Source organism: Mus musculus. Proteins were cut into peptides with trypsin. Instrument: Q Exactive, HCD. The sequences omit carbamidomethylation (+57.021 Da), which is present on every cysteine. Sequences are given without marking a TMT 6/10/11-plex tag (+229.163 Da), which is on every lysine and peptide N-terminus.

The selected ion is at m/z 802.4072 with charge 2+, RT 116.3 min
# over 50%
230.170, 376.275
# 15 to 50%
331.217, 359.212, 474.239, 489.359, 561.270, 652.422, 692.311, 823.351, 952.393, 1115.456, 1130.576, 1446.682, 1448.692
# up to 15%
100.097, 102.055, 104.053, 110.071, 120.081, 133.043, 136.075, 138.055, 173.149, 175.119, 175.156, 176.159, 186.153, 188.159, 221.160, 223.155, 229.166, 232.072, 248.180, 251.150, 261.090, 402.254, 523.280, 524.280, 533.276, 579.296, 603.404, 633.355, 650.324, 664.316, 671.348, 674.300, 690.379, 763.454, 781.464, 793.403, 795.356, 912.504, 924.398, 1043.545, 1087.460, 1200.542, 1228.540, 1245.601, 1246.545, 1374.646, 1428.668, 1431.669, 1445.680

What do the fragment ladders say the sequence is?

Charge 2+ and m/z 802.4072 put the neutral mass of the precursor at 1602.800 Da.

Reading from the C-terminal end, the y series starts at water plus a proton (19.018):
y1 376.275: +357.257 = K(+229.16)
y2 489.359: +113.084 = L/I
y3 652.422: +163.063 = Y
y4 781.464: +129.042 = E
y5 912.504: +131.040 = M
y6 1043.545: +131.041 = M
y7 1130.576: +87.031 = S
y8 1245.601: +115.025 = D
Last y -> MH+ (whole peptide): 358.21 = E with the terminal +229.16

Start at 1.007 (a proton) and follow the b series from the N-terminus:
b1 359.212: +358.205 = E with the terminal +229.16
b2 474.239: +115.027 = D
b3 561.270: +87.031 = S
b4 692.311: +131.041 = M
b5 823.351: +131.040 = M
b6 952.393: +129.042 = E
b7 1115.456: +163.063 = Y
b8 1228.540: +113.084 = L/I
From the last b ion to the whole peptide (MH+ - H2O): 357.26 = K(+229.16)

The sequence assigned to this spectrum is EDSMMEYLK, and its computed mass is 1602.804 Da. The mass differences alone cannot distinguish L from I.

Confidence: 0.99
Fragment assignments: 102.055 imm. E, 104.053 imm. M, 136.075 imm. Y, 230.170 whole tag, 261.090 int. ME, 331.217 a1, 359.212 b1, 376.275 y1, 474.239 b2, 489.359 y2, 533.276 a3, 561.270 b3, 652.422 y3, 664.316 a4, 674.300 b4-H2O, 692.311 b4, 763.454 y4-H2O, 781.464 y4, 793.403 parent-H2O++, 795.356 a5, 823.351 b5, 912.504 y5, 924.398 a6, 952.393 b6, 1043.545 y6, 1087.460 a7, 1115.456 b7, 1130.576 y7, 1200.542 a8, 1228.540 b8, 1245.601 y8